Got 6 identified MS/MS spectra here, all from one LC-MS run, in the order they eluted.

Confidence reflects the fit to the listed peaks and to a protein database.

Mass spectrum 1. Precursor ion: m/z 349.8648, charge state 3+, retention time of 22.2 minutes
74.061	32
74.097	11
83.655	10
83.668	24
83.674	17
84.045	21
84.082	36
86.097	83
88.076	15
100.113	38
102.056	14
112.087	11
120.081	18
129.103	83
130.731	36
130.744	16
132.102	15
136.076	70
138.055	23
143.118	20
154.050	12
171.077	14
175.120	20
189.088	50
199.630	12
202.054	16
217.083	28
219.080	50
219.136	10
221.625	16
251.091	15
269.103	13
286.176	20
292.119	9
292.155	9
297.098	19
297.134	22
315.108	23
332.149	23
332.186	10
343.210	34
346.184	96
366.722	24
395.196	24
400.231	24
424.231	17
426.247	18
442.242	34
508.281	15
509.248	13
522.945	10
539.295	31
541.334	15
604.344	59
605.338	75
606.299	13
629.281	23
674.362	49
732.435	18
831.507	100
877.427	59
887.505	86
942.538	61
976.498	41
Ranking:
  SEVKSRQTL [0.99]
PTMs: none
Elemental formula: C43H78N14O16
Share of listed intensity explained: 29%
Backbone bonds with an ion: 4 of 8
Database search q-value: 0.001
Residues the ladder does not order: S1-E2, S5-T8
Explained peaks:
74.061,imm. T
84.045,imm. E-H2O
84.082,imm. K-NH3
86.097,imm. L/I
102.056,imm. E
112.087,imm. R-NH3
132.102,y1
189.088,a2
217.083,b2
366.722,y6++
604.344,y5
732.435,y6
831.507,y7
942.538,y8-H2O

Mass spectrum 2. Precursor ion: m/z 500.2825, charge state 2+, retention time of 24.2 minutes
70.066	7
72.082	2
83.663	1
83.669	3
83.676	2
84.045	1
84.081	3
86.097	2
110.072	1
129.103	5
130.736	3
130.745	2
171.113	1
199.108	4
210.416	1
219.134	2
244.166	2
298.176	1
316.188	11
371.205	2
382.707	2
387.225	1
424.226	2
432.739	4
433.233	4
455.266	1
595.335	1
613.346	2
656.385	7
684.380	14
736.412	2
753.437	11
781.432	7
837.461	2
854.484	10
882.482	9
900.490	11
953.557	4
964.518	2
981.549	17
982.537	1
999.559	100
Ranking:
  RVDKNAPTV [0.99]
PTMs: none
Elemental formula: C42H74N14O14
Share of listed intensity explained: 74%
Backbone bonds with an ion: 5 of 8
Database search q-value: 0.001
Residues the ladder does not order: R1-D3, K4-N5
Explained peaks:
70.066,imm. P
72.082,imm. V
84.081,imm. K-NH3
219.134,y2
298.176,y3-H2O
316.188,y3
371.205,b3
382.707,b7-NH3++
387.225,y4
432.739,b8-H2O++
433.233,b8-NH3++
595.335,b5-H2O
613.346,b5
656.385,a6
684.380,b6
753.437,a7
781.432,b7
854.484,a8
882.482,b8
999.559,precursor

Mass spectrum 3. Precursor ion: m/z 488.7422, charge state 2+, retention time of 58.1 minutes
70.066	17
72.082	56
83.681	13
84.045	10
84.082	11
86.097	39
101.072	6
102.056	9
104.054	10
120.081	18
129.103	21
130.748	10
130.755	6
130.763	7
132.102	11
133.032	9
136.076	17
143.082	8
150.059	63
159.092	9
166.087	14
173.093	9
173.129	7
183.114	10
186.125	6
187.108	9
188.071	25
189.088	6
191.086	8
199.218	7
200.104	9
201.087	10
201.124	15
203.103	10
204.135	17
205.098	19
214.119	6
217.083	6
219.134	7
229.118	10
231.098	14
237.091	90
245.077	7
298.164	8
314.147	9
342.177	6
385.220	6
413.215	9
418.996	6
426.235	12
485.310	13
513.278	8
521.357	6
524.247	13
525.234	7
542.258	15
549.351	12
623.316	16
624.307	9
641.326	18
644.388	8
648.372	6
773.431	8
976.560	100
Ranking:
  EVAQNVVSM [0.99]
PTMs: none
Elemental formula: C40H69N11O15S
Share of listed intensity explained: 38%
Backbone bonds with an ion: 5 of 8
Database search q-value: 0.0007
Residues the ladder does not order: E1-V2, A3-N5
Explained peaks:
72.082,imm. V
84.045,imm. E-H2O
101.072,imm. Q
102.056,a1
104.054,imm. M
150.059,y1
201.124,a2
229.118,b2
237.091,y2
314.147,int AQN
342.177,int QNV
413.215,int VAQN
524.247,b5-H2O
525.234,b5-NH3
542.258,b5
623.316,b6-H2O
641.326,b6

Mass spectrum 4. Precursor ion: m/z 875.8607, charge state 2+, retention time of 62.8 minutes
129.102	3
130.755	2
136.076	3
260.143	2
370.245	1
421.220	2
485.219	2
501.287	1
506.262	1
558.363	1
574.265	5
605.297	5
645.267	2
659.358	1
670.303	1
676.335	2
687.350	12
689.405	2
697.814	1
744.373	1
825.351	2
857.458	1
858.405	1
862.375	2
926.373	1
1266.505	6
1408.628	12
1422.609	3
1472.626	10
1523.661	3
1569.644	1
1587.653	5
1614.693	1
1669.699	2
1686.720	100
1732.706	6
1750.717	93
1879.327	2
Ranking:
  YDFQRDYYDRM(ox)Y [0.90]
PTMs: oxidation on M11
Elemental formula: C79H103N19O25S
Share of listed intensity explained: 48%
Backbone bonds with an ion: 6 of 11
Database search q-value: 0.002
Residues the ladder does not order: F3-D6, Y7-D9
Explained peaks:
136.076,imm. Y
421.220,y3-CH4SO
485.219,y3
825.351,b6
862.375,y6-CH4SO
926.373,y6
1266.505,b9
1408.628,y10-CH4SO
1422.609,b10
1472.626,y10
1523.661,y11-CH4SO
1569.644,b11
1587.653,y11
1750.717,precursor

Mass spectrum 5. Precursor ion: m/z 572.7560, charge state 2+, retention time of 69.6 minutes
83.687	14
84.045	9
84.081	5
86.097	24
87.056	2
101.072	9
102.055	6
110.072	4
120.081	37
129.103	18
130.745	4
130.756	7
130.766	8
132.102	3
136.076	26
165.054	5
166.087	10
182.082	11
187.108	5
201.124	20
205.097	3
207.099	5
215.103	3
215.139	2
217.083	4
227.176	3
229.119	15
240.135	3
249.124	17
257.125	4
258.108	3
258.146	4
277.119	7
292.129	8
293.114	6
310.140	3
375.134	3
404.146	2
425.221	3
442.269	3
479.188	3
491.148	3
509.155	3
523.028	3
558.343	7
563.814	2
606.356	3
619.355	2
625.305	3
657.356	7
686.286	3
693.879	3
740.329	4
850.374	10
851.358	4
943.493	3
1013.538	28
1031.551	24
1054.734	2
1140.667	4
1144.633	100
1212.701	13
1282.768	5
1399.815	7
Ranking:
  FEQDAEKMF [0.90]
PTMs: none
Elemental formula: C51H73N11O17S
Share of listed intensity explained: 21%
Backbone bonds with an ion: 5 of 8
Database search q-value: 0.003
Residues the ladder does not order: F1-E2, A5-E6, K7-M8
Explained peaks:
84.045,imm. E-H2O
84.081,imm. K-NH3
101.072,imm. Q
102.055,imm. E
120.081,imm. F
166.087,y1
249.124,a2
277.119,b2
425.221,y3
625.305,y5
740.329,y6
850.374,y7-H2O
851.358,y7-NH3

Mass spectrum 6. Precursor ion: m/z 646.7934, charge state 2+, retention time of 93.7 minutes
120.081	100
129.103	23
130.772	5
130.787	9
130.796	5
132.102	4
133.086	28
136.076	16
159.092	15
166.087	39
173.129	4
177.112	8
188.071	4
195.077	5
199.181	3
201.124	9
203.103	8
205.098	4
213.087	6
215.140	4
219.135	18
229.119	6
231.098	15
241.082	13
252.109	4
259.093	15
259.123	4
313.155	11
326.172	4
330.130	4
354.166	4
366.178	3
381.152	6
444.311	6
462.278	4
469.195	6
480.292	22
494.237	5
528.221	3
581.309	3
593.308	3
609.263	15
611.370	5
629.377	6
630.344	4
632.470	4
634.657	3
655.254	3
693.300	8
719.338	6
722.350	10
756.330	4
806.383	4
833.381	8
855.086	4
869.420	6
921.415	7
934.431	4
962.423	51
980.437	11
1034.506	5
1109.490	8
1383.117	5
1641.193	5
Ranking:
  EEIDIHNEFF [0.99]
PTMs: none
Elemental formula: C59H81N13O20
Share of listed intensity explained: 54%
Backbone bonds with an ion: 6 of 9
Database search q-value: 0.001
Residues the ladder does not order: H6-E8
Explained peaks:
120.081,imm. F
166.087,y1
201.124,int ID-CO
229.119,int ID
231.098,a2
241.082,b2-H2O
252.109,int HN
259.093,b2
313.155,y2
354.166,b3-H2O
366.178,int DIH
381.152,int HNE
469.195,b4-H2O
494.237,int IHNE
528.221,int HNEF
693.300,y5
719.338,b6-H2O
806.383,y6
833.381,b7-H2O
921.415,y7
962.423,b8-H2O
980.437,b8
1034.506,y8
1109.490,b9-H2O

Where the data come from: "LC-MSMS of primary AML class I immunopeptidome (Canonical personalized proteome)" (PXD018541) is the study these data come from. Taxon: Homo sapiens. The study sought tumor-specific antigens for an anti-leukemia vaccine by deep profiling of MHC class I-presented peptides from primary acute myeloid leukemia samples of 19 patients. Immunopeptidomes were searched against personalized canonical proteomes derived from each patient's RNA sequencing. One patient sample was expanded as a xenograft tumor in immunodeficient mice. Conditions of this sample: material: xenograft tumor from NSG mouse; clinical group: acute myeloid leukemia; extract: MHC class I peptides. The experiment did not involve protease digestion of the sample. Mass spectrometer used: Q Exactive HF.